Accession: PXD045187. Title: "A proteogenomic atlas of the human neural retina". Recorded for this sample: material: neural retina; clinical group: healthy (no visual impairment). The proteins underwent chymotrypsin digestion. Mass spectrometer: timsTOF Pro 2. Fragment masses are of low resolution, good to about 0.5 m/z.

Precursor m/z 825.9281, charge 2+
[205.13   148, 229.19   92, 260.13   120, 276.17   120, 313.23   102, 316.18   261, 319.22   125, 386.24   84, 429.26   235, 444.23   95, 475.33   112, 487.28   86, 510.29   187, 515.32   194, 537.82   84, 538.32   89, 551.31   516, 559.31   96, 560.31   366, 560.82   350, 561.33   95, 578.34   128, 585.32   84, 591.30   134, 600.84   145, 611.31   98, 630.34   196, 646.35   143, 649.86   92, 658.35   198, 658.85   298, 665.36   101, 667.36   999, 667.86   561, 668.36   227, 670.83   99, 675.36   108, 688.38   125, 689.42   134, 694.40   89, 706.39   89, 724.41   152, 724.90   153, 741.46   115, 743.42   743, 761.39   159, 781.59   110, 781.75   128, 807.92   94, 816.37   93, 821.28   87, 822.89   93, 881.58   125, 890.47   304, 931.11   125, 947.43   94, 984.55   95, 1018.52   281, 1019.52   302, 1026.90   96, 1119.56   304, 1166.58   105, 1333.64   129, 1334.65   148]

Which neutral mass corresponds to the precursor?
The calculation (m/z − 1.00728) × 2 returns 1649.842 Da.

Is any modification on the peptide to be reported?
No modification to report.

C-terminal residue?
W, that is, tryptophan.

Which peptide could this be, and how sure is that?
1. GVRTTDIFQTVDLW (secure)

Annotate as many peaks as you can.
667.36 → b12^2+
743.42 → b7
560.31 → b10^2+
890.47 → b8
1119.56 → b10
1018.52 → b9
630.34 → b6
515.32 → b5
761.39 → y6
205.13 → y1
1333.64 → b12
313.23 → b3
487.28 → a5
386.24 → a4

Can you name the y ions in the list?
y1 and y6.